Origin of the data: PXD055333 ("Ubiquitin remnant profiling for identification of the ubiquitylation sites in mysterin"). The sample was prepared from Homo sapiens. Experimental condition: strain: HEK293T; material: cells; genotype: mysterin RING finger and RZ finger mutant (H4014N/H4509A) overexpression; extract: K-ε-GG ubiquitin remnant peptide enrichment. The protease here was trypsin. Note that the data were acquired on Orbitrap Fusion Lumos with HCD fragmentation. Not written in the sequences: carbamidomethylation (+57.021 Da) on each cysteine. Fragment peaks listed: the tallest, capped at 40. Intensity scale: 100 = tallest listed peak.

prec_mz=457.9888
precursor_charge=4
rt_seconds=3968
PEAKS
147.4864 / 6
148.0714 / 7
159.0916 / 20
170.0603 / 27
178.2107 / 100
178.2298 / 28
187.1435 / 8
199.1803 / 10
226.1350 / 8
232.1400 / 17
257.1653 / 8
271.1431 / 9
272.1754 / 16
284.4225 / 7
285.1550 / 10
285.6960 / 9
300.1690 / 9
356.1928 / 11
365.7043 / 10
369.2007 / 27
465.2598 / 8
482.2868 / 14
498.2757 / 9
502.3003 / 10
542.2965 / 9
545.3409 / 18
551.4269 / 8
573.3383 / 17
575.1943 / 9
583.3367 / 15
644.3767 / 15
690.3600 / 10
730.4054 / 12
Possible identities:
  WLIEK[+114.0429]EGEFTLHGR (confidence 99%)
Modified residues: a diglycine remnant of ubiquitin on K5
Elemental formula: C83H125N23O24
Error: -0.4 ppm
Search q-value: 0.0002
Source protein: Non-structural maintenance of chromosomes element 1 homolog (NSMCE1, Q8WV22)
Organism: Homo sapiens
Marked peaks:
ion	m/z
imm W	159.0916
y2	232.1400
a2	272.1754
b2	300.1690
y6 2+	365.7043
y3	369.2007
y4-NH3	465.2598
y4	482.2868
b4	542.2965
y5	583.3367
y6	730.4054